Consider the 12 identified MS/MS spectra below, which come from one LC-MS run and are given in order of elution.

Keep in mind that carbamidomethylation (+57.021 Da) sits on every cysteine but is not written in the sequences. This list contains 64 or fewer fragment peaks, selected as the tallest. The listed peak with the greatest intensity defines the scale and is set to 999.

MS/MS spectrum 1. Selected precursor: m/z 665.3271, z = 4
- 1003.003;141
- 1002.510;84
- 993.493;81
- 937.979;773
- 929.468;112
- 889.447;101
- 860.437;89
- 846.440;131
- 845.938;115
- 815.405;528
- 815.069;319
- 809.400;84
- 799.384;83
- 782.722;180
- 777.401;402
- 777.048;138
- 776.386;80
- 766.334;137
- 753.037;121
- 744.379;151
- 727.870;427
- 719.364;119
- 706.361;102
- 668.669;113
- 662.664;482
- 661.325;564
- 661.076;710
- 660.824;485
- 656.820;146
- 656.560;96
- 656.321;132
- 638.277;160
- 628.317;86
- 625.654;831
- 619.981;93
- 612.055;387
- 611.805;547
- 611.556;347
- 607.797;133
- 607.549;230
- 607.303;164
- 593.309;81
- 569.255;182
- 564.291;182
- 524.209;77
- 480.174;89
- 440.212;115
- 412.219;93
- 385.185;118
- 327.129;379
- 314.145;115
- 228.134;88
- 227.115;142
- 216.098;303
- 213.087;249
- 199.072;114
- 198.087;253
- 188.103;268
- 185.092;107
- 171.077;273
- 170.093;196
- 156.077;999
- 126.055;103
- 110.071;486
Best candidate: QSPDNLEPSHVQASRLGSQLEASAH
Confidence: secure
Also possible: none found
Fragment annotation:
imm(H)	110.071
y1+	156.077
int SP	185.092
a2+	188.103
b2-H2O+	198.087
b2-NH3+	199.072
int PD	213.087
b2+	216.098
y2+	227.115
int NL	228.134
y3+	314.145
int PDN	327.129
y4+	385.185
int PDNL	440.212
b5-H2O+	524.209
y16+++	564.291
int PDNLE	569.255
y17+++	593.309
y23++++	611.556
y23++++ isotope	611.805
y23++++ 2nd isotope	612.055
y18+++	625.654
y12++	628.317
b6-NH3+	638.277
prec-H2O++++	660.824
prec-NH3++++	661.076
prec-NH3++++ isotope	661.325
y19+++	668.669
y20+++	706.361
y14-NH3++	719.364
y14++	727.870
y21+++	744.379
b7-H2O+	766.334
y15++	777.401
y22+++	782.722
y23+++	815.069
y23+++ isotope	815.405
y16++	845.938
y16++ isotope	846.440
y17++	889.447
y18-NH3++	929.468
y18++	937.979
y19-H2O++	993.493
y19++	1002.510

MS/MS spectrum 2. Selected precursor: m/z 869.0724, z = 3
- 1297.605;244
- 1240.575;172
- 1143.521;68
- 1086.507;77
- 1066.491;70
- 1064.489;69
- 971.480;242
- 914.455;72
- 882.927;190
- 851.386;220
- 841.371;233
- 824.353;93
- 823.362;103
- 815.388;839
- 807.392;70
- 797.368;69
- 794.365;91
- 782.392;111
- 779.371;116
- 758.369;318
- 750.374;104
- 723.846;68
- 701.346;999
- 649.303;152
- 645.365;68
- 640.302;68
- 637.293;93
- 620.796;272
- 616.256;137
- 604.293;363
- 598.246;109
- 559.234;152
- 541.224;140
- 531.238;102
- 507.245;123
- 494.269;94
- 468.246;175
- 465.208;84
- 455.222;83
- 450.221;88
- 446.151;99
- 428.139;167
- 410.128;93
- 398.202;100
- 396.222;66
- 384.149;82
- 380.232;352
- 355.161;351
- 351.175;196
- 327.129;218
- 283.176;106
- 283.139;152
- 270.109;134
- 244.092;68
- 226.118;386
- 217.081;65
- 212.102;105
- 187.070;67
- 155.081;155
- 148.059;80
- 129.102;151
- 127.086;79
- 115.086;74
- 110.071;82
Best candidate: GGESDLGPQPQELGPGDGVGGPPGKSSE
Confidence: secure
Also possible: none found
Fragment annotation:
int GP-CO	127.086
y1+	148.059
int GP	155.081
int GE	187.070
int GPG	212.102
y2-H2O+	217.081
int PQ	226.118
b3+	244.092
int PGD	270.109
int GPQ	283.139
int PGK	283.176
int GPGD	327.129
y7++	351.175
int PQE	355.161
int PPGK	380.232
int LGPQ	396.222
b5-H2O+	428.139
b5+	446.151
y4+	450.221
int PQEL	468.246
y5+	507.245
a6+	531.238
b6-H2O+	541.224
b6+	559.234
b7-H2O+	598.246
y6+	604.293
b7+	616.256
y14++	620.796
y15-H2O++	640.302
y15++	649.303
y7+	701.346
y8+	758.369
y9-H2O+	797.368
y9+	815.388
b9-H2O+	823.362
b9-NH3+	824.353
b9+	841.371
y19++	882.927
y10+	914.455
y11+	971.480
b11+	1066.491
y12+	1086.507
y13+	1143.521
y14+	1240.575
y15+	1297.605

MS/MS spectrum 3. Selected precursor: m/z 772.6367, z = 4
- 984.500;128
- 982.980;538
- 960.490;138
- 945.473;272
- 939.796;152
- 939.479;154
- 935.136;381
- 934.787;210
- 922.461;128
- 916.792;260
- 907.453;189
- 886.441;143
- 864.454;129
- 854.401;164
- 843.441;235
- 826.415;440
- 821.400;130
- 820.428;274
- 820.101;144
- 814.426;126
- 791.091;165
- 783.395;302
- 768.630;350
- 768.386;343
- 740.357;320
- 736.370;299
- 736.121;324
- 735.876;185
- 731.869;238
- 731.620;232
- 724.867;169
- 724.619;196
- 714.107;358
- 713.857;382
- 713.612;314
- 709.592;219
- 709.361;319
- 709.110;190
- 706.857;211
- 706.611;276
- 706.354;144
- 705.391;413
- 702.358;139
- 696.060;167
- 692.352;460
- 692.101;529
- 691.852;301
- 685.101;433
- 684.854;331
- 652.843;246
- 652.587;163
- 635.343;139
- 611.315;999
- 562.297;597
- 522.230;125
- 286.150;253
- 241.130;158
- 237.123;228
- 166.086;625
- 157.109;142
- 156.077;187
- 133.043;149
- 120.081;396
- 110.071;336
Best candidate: REPLDEGGLRPPPPRPRPLPCSCESAF
Confidence: probable
Also possible: none found
Fragment annotation:
imm(F)	120.081
imm(C(cam))	133.043
y1+	166.086
y2+	237.123
b2+	286.150
b10++	562.297
b5+	611.315
b6+	740.357
prec-NH3++++	768.386
prec-NH3++++ isotope	768.630
y21+++	783.395
y22+++	826.415
b8+	854.401
y17++	982.980

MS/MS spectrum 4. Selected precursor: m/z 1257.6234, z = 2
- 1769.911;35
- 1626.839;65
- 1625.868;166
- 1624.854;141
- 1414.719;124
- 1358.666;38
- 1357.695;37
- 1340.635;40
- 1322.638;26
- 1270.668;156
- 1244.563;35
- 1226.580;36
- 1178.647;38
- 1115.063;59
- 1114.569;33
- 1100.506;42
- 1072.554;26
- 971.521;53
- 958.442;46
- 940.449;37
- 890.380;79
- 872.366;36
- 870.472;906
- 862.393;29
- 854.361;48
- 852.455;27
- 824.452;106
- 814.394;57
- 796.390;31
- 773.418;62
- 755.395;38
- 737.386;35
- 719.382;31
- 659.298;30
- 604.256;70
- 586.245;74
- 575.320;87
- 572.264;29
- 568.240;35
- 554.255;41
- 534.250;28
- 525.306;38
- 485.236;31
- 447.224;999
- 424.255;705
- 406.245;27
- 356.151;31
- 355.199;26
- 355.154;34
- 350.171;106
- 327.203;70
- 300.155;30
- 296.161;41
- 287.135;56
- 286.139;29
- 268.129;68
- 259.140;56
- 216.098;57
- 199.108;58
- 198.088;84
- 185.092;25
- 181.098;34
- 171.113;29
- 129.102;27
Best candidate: ASGAPTSSSGSPIGSPTTTPPTKPPSF
Confidence: secure
Also possible: none found
Fragment annotation:
int IG	171.113
int PT-H2O	181.098
int SP	185.092
b3-H2O+	198.088
int PT	199.108
b3+	216.098
a4+	259.140
int PTS-H2O	268.129
int PTS	286.139
b4+	287.135
int TPP	296.161
int PTT	300.155
int PTK	327.203
y3+	350.171
int GSPI	355.199
int PPTK	424.255
y4+	447.224
b6+	485.236
b7-H2O+	554.255
b7+	572.264
y5+	575.320
b8+	659.298
y7+	773.418
y8-H2O+	852.455
a11+	862.393
y8+	870.472
b11-H2O+	872.366
b11+	890.380
y9+	971.521
y10+	1072.554
y23++	1114.569
y23++ isotope	1115.063
b15+	1244.563
y12+	1270.668
y13+	1357.695
y14+	1414.719
y16+	1624.854
y16+ isotope	1625.868

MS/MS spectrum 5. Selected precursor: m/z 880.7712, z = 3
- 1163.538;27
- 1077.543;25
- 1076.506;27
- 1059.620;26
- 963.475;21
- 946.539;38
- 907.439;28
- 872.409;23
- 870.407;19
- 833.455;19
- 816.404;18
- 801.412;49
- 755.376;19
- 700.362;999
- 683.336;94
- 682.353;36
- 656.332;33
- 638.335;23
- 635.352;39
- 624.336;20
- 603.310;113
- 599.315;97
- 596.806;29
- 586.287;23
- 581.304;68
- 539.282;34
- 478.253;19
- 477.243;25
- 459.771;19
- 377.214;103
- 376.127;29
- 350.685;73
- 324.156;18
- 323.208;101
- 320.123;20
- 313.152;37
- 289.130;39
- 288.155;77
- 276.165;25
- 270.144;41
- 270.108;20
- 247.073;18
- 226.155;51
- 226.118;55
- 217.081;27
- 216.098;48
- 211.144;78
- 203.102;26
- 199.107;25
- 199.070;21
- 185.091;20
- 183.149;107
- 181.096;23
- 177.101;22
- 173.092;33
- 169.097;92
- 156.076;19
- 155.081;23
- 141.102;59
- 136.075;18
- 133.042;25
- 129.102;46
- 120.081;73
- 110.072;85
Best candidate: LPPKPQSPTLMDTASGFGDPPETRT
Confidence: probable
Also possible: none found
Fragment annotation:
imm(F)	120.081
int TA-H2O	155.081
int TA	173.092
int PT-H2O	181.096
a2+	183.149
int SP	185.091
int DT-H2O	199.070
int PT	199.107
b2+	211.144
int QS	216.098
int DT	217.081
int PQ	226.118
int PK	226.155
int MD	247.073
int GDP	270.108
y2+	276.165
int PQS	313.152
int FGD	320.123
int PPK	323.208
int PPE	324.156
y6++	350.685
y3+	377.214
int PPETR	581.304
y5-NH3+	586.287
y5+	603.310
int PQSPTL	624.336
int PPKPQS	635.352
y6-H2O+	682.353
y6-NH3+	683.336
y6+	700.362
y8+	872.409
b9+	946.539
b10+	1059.620
y10+	1076.506
y11+	1163.538

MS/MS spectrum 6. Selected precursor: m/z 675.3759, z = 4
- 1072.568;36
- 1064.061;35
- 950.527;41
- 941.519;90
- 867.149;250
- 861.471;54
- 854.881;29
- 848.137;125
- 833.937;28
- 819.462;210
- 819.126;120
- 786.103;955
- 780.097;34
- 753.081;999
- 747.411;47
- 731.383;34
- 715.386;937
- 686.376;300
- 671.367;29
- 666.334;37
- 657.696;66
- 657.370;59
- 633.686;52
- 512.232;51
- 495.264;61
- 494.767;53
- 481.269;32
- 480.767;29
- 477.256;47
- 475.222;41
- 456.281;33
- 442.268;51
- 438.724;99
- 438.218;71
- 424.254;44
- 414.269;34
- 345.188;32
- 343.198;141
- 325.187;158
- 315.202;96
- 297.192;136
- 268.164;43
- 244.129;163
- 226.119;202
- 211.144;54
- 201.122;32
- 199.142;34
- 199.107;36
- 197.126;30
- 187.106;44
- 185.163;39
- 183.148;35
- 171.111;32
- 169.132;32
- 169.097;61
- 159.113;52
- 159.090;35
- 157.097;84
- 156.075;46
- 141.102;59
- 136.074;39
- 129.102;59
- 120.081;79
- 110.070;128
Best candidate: VGSVVLSSAPALRPRLGPCLRPPPSD
Confidence: probable
Also possible: none found
Fragment annotation:
a2+	129.102
int AP-CO	141.102
b2+	157.097
int AP	169.097
int LG	171.111
int VV	199.142
int LS	201.122
b3-H2O+	226.119
b3+	244.129
int LGP	268.164
a4+	315.202
b4-H2O+	325.187
b4+	343.198
a5+	414.269
b5-H2O+	424.254
b5+	442.268
y5+	512.232
y17+++	633.686
y18+++	657.370
y19+++	686.376
y20+++	715.386
y13++	731.383
y21+++	753.081
y22+++	786.103
y23+++	819.126
y23+++ isotope	819.462
y24+++	848.137
y25+++	867.149
y17-NH3++	941.519
b11-H2O+	950.527
y20-NH3++	1064.061
y20++	1072.568

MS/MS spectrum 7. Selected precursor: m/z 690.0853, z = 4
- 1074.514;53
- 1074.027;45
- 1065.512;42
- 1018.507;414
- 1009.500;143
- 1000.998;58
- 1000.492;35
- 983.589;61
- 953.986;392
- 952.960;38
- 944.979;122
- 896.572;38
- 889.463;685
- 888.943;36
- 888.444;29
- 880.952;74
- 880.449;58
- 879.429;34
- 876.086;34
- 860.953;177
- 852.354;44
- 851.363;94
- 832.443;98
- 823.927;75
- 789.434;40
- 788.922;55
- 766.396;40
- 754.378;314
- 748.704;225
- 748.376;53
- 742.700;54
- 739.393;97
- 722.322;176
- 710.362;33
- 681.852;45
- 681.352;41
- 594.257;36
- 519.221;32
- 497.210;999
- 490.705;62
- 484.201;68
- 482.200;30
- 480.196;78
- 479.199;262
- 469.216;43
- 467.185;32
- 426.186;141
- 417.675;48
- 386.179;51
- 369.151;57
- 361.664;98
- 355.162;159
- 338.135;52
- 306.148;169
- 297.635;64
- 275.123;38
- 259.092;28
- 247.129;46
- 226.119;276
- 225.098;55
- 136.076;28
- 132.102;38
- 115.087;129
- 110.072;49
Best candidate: HSGSQPQEEGGSVNENHSGPRLLLDL
Confidence: secure
Also possible: none found
Fragment annotation:
imm(H)	110.072
y1+	132.102
b2+	225.098
int QP	226.119
y2+	247.129
int EE	259.092
b6++	297.635
int PQE	355.162
b7++	361.664
b4+	369.151
b8-NH3++	417.675
b8++	426.186
a5+	469.216
b5-H2O+	479.199
int PQEE	484.201
b9++	490.705
b5+	497.210
b10++	519.221
b6+	594.257
b7+	722.322
y13++	739.393
y21+++	754.378
y14++	788.922
y15-NH3++	823.927
y15++	832.443
b8+	851.363
y16++	860.953
b25+++	876.086
y17-NH3++	880.952
y17++	889.463
y18-H2O++	944.979
y18++	953.986
y9+	983.589
y19-H2O++	1009.500
y19++	1018.507
y20-NH3++	1074.027

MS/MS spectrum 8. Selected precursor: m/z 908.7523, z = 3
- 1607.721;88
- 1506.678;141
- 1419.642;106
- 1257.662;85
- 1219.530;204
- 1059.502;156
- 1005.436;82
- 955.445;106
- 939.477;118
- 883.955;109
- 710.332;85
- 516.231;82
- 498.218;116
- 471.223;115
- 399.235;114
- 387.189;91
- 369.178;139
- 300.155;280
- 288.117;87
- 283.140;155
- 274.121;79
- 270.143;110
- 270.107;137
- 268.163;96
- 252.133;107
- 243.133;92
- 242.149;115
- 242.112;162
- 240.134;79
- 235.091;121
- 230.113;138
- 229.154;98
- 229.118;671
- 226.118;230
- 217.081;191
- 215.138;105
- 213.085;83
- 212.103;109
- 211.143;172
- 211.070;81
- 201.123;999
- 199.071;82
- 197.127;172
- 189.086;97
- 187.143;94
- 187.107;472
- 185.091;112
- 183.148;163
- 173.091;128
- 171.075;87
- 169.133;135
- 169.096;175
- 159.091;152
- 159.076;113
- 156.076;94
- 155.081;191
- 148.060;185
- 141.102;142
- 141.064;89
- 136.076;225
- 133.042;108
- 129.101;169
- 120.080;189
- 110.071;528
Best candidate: DLASEITSATQTSSLCSSGRGHAGYPA
Confidence: probable
Also possible: none found
Fragment annotation:
imm(H)	110.071
imm(C(cam))	133.042
imm(Y)	136.076
int AS-H2O	141.064
int AT-H2O	155.081
int AS	159.076
y2-H2O+	169.096
int TS-H2O	171.075
int AT	173.091
y2+	187.107
int IT-CO	187.143
int TS	189.086
int IT-H2O	197.127
int SE-H2O	199.071
a2+	201.123
int TQ-H2O	212.103
int IT	215.138
int SE	217.081
b2+	229.118
int TQ	230.113
int EI	243.133
int LC	274.121
b3+	300.155
b4-H2O+	369.178
b4+	387.189
b5-H2O+	498.218
b5+	516.231
y14++	710.332
y10-NH3+	955.445
y11+	1059.502
y12+	1219.530
y14+	1419.642
y15+	1506.678
y16+	1607.721

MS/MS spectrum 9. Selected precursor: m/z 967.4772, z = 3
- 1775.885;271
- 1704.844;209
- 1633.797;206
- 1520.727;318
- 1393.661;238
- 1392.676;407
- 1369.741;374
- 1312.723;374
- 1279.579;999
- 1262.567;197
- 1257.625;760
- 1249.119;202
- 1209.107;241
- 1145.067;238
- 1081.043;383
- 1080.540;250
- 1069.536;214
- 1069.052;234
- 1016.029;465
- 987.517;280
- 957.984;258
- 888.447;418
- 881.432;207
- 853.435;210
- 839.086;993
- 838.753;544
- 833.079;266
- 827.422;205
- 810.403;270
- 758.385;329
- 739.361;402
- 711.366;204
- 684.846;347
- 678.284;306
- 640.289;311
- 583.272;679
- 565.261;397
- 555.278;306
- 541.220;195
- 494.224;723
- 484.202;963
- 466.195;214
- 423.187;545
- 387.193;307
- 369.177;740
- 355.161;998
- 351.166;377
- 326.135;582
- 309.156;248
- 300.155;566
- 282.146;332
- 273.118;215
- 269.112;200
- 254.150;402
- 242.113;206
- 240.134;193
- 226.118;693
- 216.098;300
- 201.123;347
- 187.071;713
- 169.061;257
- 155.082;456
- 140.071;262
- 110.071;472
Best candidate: EGLSPGAEEVGVAALQLPRAYNHYSQGS
Confidence: secure
Also possible: none found
Fragment annotation:
imm(H)	110.071
b2-H2O+	169.061
b2+	187.071
int PGA	226.118
int SPG	242.113
y3-H2O+	273.118
b3-H2O+	282.146
b3+	300.155
int PGAE	355.161
b4-H2O+	369.177
b4+	387.193
int PGAEE	484.202
y5+	541.220
int PGAEEV	583.272
y11++	640.289
y6+	678.284
int PRAYNH	739.361
y16++	888.447
y18-NH3++	957.984
y19++	1016.029
y20++	1080.540
y20++ isotope	1081.043
y21++	1145.067
y23++	1209.107
y24-NH3++	1249.119
y24++	1257.625
y11-NH3+	1262.567
y11+	1279.579
y12+	1392.676
y13+	1520.727
y14+	1633.797
y15+	1704.844
y16+	1775.885

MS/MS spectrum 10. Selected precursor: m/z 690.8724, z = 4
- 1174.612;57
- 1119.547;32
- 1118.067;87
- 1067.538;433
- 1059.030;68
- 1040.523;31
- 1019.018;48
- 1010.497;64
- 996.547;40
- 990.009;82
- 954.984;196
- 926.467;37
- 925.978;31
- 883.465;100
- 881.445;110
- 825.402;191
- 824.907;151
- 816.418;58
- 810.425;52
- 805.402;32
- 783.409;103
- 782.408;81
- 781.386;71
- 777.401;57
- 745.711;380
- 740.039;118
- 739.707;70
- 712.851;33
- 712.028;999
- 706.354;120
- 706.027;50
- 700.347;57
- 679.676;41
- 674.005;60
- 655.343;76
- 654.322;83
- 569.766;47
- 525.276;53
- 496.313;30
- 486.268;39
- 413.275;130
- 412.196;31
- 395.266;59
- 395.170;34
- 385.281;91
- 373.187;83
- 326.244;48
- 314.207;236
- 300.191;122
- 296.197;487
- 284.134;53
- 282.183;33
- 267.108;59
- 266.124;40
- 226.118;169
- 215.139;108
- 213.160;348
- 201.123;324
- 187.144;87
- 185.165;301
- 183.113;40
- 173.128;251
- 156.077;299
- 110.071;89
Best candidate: LSIVLTPQFLSHDQGQLTKELQQH
Confidence: secure
Also possible: none found
Fragment annotation:
imm(H)	110.071
y1+	156.077
a2+	173.128
b2-H2O+	183.113
int IV-CO	185.165
int LT-CO	187.144
b2+	201.123
int IV	213.160
int LT	215.139
int PQ	226.118
y2-H2O+	266.124
y2-NH3+	267.108
int SIV-H2O	282.183
y2+	284.134
b3-H2O+	296.197
int SIV	300.191
b3+	314.207
int IVL	326.244
int PQF	373.187
a4+	385.281
y3-NH3+	395.170
b4-H2O+	395.266
y3+	412.196
b4+	413.275
int PQFL	486.268
y4+	525.276
y5+	654.322
y11++	655.343
y17+++	679.676
y18+++	712.028
y12++	712.851
y19+++	745.711
y13++	781.386
y6+	782.408
y20+++	783.409
b15-NH3++	810.425
y21+++	816.418
y14++	824.907
y14++ isotope	825.402
y15++	881.445
y7+	883.465
y16++	954.984
y8+	996.547
y17-NH3++	1010.497
y17++	1019.018
y18-NH3++	1059.030
y18++	1067.538
y19++	1118.067
y20++	1174.612

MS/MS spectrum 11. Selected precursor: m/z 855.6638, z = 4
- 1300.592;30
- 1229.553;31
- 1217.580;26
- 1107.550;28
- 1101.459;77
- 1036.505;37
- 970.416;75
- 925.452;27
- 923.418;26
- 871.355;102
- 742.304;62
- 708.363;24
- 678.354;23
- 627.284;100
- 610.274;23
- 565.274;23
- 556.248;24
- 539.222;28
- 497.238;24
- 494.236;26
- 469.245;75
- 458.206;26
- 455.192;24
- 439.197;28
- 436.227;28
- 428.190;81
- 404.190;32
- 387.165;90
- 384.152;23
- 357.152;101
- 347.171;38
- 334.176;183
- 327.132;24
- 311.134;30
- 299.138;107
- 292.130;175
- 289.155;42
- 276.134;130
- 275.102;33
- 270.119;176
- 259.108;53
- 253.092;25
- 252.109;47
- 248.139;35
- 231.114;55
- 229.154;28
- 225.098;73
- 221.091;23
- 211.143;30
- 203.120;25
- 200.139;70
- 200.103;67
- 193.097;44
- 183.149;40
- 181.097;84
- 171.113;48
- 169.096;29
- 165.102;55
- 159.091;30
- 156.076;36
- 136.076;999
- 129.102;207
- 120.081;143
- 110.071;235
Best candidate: LGYYQFQAQETLEHNLALAKMVEDAQASHN
Confidence: probable
Also possible: none found
Fragment annotation:
imm(H)	110.071
imm(F)	120.081
imm(Y)	136.076
b2+	171.113
int GY-CO	193.097
int QA	200.103
int AK	200.139
int MV-CO	203.120
int GY	221.091
int SH	225.098
int MV	231.114
int QF-CO	248.139
y2-H2O+	252.109
y2-NH3+	253.092
y2+	270.119
int QF	276.134
int YQ	292.130
int YY-CO	299.138
int YY	327.132
b3+	334.176
int FQA	347.171
y3+	357.152
int GYY	384.152
int QFQ	404.190
y4+	428.190
int HNLA	436.227
int YQF	439.197
int YYQ	455.192
a4+	469.245
int LEHN	494.236
b4+	497.238
y5-NH3+	539.222
y5+	556.248
y6+	627.284
y7+	742.304
y8+	871.355
y9+	970.416
y10+	1101.459
y11+	1229.553
y12+	1300.592

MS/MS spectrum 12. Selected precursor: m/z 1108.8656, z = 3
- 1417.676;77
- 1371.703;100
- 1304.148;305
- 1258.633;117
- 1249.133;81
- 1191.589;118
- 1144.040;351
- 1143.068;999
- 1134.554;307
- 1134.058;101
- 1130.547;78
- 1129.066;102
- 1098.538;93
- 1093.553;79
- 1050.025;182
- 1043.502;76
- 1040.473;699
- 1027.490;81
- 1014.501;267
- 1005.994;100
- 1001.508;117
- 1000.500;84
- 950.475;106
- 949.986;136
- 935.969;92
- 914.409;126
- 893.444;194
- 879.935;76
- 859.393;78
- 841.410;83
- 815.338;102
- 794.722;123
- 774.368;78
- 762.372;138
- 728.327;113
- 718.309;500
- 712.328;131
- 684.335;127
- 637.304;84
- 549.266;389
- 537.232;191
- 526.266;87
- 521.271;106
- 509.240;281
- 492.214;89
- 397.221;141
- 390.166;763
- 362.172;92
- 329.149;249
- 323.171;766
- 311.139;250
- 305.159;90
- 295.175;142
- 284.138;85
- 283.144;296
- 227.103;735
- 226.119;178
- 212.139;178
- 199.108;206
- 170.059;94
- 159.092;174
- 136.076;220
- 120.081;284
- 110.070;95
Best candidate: WPIECEVIKENIHHIEWAPPQPEYFY
Confidence: secure
Also possible: none found
Fragment annotation:
imm(H)	110.070
imm(F)	120.081
imm(Y)	136.076
imm(W)	159.092
int PE-CO	199.108
int PQ	226.119
int PE	227.103
b2+	284.138
y2-H2O+	311.139
int PPQ	323.171
y2+	329.149
int PEY	390.166
b3+	397.221
y3+	492.214
b4+	526.266
int PEYF	537.232
int PPQPE	549.266
int PPQPEY	712.328
y5+	718.309
int PIECEV	728.327
b6+	815.338
b14++	893.444
b7+	914.409
b15++	949.986
b16-NH3++	1005.994
b16++	1014.501
b8+	1027.490
y8+	1040.473
b17-H2O++	1098.538
b18-H2O++	1134.058
b18-NH3++	1134.554
b18++	1143.068
b19++	1191.589
b21++	1304.148

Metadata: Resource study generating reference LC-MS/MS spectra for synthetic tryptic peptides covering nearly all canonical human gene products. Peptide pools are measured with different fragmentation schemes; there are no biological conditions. Sample details: run type: standard. Spectra were acquired by HCD fragmentation. Material: synthetic peptides.